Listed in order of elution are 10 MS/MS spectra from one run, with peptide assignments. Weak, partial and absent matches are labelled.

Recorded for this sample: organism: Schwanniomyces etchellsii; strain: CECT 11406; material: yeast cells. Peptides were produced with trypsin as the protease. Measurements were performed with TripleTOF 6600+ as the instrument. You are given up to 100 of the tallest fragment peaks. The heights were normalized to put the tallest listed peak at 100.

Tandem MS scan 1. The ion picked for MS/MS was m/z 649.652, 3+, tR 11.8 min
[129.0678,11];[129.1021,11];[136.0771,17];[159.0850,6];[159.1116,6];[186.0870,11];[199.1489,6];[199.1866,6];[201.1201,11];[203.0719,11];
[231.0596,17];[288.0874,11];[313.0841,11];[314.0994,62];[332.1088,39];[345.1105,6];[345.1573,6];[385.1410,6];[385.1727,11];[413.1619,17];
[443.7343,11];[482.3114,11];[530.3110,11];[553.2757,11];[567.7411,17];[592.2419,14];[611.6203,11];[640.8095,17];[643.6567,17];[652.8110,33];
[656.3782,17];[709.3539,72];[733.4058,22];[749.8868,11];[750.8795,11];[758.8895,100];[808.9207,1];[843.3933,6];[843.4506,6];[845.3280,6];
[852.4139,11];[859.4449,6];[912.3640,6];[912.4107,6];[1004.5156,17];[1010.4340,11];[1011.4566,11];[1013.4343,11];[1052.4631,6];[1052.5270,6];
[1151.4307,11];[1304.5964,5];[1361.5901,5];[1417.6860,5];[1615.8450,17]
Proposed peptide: DDTVVLNGEGSKDNIQSR
How sure: fairly high
Marked peaks:
m/z 758.8895: y14^2+
m/z 709.3539: y13^2+
m/z 314.0994: b3-H2O
m/z 332.1088: b3
m/z 652.8110: y12^2+
m/z 231.0596: b2
m/z 413.1619: b4-H2O
m/z 643.6567: precursor-H2O^3+
m/z 1004.5156: y9
m/z 1615.8450: y15
m/z 749.8868: y14-H2O^2+
m/z 843.3933: b16^2+
m/z 1417.6860: y13
m/z 1304.5964: y12

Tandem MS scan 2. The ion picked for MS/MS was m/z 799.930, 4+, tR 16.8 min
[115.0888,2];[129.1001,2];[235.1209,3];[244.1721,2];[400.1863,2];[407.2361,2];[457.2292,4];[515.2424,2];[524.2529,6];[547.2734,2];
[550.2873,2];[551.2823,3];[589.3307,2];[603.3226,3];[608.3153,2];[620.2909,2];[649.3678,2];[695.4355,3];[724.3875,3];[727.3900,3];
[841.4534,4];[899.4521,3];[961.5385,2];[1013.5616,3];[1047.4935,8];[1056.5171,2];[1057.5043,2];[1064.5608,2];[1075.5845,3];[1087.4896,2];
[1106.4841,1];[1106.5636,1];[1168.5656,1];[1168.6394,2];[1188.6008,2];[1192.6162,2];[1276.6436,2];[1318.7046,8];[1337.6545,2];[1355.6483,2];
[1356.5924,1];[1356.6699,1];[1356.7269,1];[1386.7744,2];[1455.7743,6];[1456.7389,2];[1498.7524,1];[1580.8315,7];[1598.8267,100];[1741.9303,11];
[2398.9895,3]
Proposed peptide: AANDLGKDGHILIHPVVGLTKPGDIDHHTR
How sure: low
Marked peaks:
m/z 1741.9303: y16
m/z 1047.4935: y9
m/z 1318.7046: b13
m/z 524.2529: y9^2+
m/z 1455.7743: b14
m/z 603.3226: b12^2+
m/z 115.0888: a2
m/z 400.1863: int(NDLG)
m/z 515.2424: y9-H2O^2+
m/z 550.2873: y4
m/z 1188.6008: b12-NH3
m/z 1276.6436: y11
m/z 1356.7269: y25^2+

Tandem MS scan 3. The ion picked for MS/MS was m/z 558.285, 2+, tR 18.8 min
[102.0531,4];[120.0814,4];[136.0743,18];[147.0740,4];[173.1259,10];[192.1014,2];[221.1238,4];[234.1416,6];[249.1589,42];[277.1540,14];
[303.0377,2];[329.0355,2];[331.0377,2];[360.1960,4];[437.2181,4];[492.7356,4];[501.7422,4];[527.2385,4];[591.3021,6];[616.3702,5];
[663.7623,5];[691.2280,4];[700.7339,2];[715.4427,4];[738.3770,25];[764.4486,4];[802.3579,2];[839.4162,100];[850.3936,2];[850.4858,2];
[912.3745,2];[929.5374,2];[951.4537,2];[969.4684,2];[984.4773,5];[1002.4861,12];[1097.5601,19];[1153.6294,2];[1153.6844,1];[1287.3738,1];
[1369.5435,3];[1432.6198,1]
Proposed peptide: LYTFEEVSK
How sure: high
Marked peaks:
m/z 839.4162: y7
m/z 249.1589: a2
m/z 738.3770: y6
m/z 136.0743: imm. Y
m/z 277.1540: b2
m/z 1002.4861: y8
m/z 234.1416: y2
m/z 591.3021: y5
m/z 984.4773: y8-H2O
m/z 120.0814: imm. F
m/z 360.1960: b3-H2O
m/z 492.7356: y8-H2O^2+
m/z 501.7422: y8^2+
m/z 951.4537: b8-H2O
m/z 969.4684: b8

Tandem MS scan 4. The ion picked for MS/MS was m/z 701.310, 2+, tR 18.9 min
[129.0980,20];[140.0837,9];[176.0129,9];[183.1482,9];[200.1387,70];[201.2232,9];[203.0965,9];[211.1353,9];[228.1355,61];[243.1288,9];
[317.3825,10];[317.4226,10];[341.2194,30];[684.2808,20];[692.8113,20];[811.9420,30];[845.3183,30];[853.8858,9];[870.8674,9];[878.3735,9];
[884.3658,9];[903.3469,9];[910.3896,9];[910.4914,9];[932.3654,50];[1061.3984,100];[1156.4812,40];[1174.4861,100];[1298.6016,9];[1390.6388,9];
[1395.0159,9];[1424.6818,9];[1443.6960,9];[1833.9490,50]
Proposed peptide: NILESSC[+57.0215]YEMR
How sure: fairly high
Marked peaks:
m/z 1061.3984: y8
m/z 1174.4861: y9
m/z 200.1387: a2
m/z 228.1355: b2
m/z 932.3654: y7
m/z 1156.4812: y9-H2O
m/z 341.2194: b3
m/z 845.3183: y6

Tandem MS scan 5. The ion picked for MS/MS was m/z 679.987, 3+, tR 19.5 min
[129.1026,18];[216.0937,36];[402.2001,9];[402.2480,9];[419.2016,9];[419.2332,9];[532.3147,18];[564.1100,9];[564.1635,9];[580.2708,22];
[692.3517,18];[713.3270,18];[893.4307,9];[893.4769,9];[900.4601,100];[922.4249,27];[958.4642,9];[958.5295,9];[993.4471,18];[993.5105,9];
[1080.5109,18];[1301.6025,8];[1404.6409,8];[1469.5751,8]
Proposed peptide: SQSISNLNNSADNIGDFNK
How sure: fairly high
Marked peaks:
m/z 216.0937: b2
m/z 922.4249: y8
m/z 580.2708: y5
m/z 129.1026: y1-H2O
m/z 993.4471: y9
m/z 1080.5109: y10
m/z 402.2001: int(SISN)
m/z 958.4642: b9
m/z 1404.6409: y13-NH3

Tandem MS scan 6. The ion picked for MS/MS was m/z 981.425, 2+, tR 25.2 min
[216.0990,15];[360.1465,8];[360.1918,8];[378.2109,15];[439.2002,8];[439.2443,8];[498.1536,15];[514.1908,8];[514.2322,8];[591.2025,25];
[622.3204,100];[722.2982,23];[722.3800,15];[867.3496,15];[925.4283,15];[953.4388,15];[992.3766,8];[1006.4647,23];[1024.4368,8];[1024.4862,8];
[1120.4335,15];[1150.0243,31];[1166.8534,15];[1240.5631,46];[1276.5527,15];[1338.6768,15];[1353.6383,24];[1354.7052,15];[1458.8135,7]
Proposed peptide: DYDSQLSEAEAMPFGSSK
How sure: fairly high
Marked peaks:
m/z 622.3204: y6
m/z 1240.5631: y12
m/z 591.2025: b5-H2O
m/z 1353.6383: y13
m/z 722.2982: b6
m/z 1006.4647: y10-H2O
m/z 216.0990: int(SQ)
m/z 953.4388: y9
m/z 1120.4335: b10-H2O
m/z 360.1918: y4-H2O
m/z 992.3766: b9-NH3
m/z 1024.4862: y10

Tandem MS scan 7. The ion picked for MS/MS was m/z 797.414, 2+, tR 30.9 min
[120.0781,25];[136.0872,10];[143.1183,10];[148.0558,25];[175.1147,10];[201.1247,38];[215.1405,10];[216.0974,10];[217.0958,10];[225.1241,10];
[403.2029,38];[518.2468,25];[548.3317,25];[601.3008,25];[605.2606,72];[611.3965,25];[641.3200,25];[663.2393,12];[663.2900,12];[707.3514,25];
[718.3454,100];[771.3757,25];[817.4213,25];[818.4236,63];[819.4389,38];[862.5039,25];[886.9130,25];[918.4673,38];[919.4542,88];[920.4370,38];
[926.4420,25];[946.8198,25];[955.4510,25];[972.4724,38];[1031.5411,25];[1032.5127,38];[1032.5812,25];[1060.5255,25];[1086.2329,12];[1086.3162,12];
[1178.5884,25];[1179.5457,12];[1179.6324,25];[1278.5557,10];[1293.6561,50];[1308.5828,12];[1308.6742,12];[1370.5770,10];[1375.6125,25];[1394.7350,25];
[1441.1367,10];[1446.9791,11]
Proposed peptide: TVTNFLTVLSDNNR
How sure: high
Marked peaks:
m/z 718.3454: y6
m/z 605.2606: y5
m/z 918.4673: y8
m/z 201.1247: b2
m/z 403.2029: y3
m/z 120.0781: imm. F
m/z 817.4213: y7
m/z 1031.5411: y9

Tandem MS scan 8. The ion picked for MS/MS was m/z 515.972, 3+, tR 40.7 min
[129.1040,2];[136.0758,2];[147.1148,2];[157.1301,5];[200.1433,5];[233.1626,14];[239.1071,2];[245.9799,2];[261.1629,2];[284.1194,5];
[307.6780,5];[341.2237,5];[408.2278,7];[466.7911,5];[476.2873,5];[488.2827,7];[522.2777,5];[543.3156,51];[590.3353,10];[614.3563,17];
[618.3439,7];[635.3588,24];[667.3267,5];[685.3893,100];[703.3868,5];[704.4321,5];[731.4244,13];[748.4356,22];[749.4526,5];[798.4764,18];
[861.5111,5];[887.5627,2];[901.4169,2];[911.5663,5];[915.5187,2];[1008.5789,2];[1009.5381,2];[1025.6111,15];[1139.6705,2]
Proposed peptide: IFFLNLLAAPEGIK
How sure: high
Marked peaks:
m/z 685.3893: y7
m/z 543.3156: y5
m/z 635.3588: b5
m/z 748.4356: b6
m/z 798.4764: y8
m/z 614.3563: y6
m/z 1025.6111: y10
m/z 233.1626: a2
m/z 731.4244: b6-NH3
m/z 408.2278: b3
m/z 618.3439: b5-NH3
m/z 307.6780: y6^2+
m/z 522.2777: int(FFLN)
m/z 861.5111: b7
m/z 911.5663: y9
m/z 129.1040: y1-H2O
m/z 147.1148: y1
m/z 261.1629: b2
m/z 915.5187: b8-NH3
m/z 1008.5789: y10-NH3

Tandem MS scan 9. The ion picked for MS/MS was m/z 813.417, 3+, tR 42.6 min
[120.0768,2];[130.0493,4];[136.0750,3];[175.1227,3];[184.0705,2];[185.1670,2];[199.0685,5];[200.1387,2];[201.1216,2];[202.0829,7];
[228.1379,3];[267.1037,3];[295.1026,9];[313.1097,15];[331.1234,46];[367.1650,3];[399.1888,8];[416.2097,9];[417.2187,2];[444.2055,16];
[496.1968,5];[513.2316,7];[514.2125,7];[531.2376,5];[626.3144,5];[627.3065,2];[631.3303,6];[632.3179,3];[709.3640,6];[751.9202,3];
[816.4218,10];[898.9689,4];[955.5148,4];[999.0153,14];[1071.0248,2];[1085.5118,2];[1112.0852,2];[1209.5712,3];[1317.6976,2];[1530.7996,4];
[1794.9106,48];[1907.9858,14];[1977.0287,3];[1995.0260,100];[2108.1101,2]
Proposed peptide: [+42.0106]-SSNISLYTITAC[+57.0215]LLLDNEGRR
How sure: fairly high
Marked peaks:
m/z 1995.0260: y17
m/z 1794.9106: y15
m/z 331.1234: b3
m/z 444.2055: b4
m/z 313.1097: b3-H2O
m/z 1907.9858: y16
m/z 816.4218: y14^2+
m/z 416.2097: a4
m/z 513.2316: b5-H2O
m/z 514.2125: b5-NH3
m/z 202.0829: int(SN)
m/z 631.3303: y5
m/z 709.3640: y12^2+
m/z 531.2376: b5
m/z 199.0685: b2-H2O
m/z 626.3144: b6-H2O
m/z 130.0493: b1
m/z 1530.7996: y13
m/z 136.0750: imm. Y
m/z 1977.0287: y17-H2O
m/z 184.0705: int(SN-H2O)
m/z 201.1216: int(IS)
m/z 2108.1101: y18

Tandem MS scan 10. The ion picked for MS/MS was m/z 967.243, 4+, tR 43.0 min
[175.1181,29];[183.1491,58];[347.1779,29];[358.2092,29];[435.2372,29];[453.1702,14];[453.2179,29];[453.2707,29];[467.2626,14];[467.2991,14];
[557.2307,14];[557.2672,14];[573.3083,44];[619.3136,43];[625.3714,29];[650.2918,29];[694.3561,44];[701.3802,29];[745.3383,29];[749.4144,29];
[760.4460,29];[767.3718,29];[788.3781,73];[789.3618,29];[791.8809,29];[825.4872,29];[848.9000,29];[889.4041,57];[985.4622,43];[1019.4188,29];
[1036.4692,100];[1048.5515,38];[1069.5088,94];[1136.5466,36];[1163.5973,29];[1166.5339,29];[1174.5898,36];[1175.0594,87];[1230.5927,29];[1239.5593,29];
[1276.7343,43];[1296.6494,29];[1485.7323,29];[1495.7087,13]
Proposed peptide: ISFFAQSLATPILEPLPVDNMPTFTVFTPHYSER
How sure: low
Marked peaks:
m/z 1036.4692: y8
m/z 1069.5088: y18^2+
m/z 788.3781: y6
m/z 889.4041: y7
m/z 694.3561: b6
m/z 1048.5515: b10-H2O
m/z 1174.5898: y20^2+
m/z 175.1181: y1
m/z 453.2707: int(PILE)
m/z 1163.5973: b11
m/z 1230.5927: y21-NH3^2+